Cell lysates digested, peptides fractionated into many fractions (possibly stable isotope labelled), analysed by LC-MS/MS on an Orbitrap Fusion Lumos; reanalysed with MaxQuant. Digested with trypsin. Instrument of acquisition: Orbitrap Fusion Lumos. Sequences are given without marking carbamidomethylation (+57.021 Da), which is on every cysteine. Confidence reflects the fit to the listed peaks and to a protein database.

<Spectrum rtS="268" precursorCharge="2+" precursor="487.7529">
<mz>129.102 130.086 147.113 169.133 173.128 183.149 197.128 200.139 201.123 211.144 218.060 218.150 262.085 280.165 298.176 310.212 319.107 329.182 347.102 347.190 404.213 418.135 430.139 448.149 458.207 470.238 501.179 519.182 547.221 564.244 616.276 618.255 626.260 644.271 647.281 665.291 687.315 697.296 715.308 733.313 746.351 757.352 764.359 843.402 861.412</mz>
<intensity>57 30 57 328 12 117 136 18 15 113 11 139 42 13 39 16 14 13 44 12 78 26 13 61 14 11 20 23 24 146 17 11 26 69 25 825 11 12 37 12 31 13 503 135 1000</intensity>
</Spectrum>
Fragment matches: 129.102 (y1-18); 130.086 (y1-17); 147.113 (y1); 169.133 (PV-28 internal); 183.149 (a2); 197.128 (PV internal); 200.139 (y2-18); 201.123 (y2-17); 211.144 (b2); 218.060 (CG internal); 218.150 (y2); 262.085 (TC internal); 280.165 (PVT-18 internal); 298.176 (PVT internal); 310.212 (b3); 319.107 (TCG internal); 329.182 (y3-18); 347.102 (CGE internal); 347.190 (y3); 404.213 (y4); 418.135 (CGEA internal); 448.149 (TCGE internal); 458.207 (PVTC internal); 547.221 (y5-17); 564.244 (y5); 644.271 (PVTCGE internal); 647.281 (y6-18); 665.291 (y6); 746.351 (y7-18); 757.352 (b7); 764.359 (y7); 843.402 (y8-18); 861.412 (y8)
Interpretation: LPVTCGEAK (99%)
Modifications: only the fixed ones
Molecular formula: C41H71N11O14S
Explained intensity: 95%
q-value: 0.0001
Measured neutral mass: 973.491 Da
Residues whose order the peaks leave open: none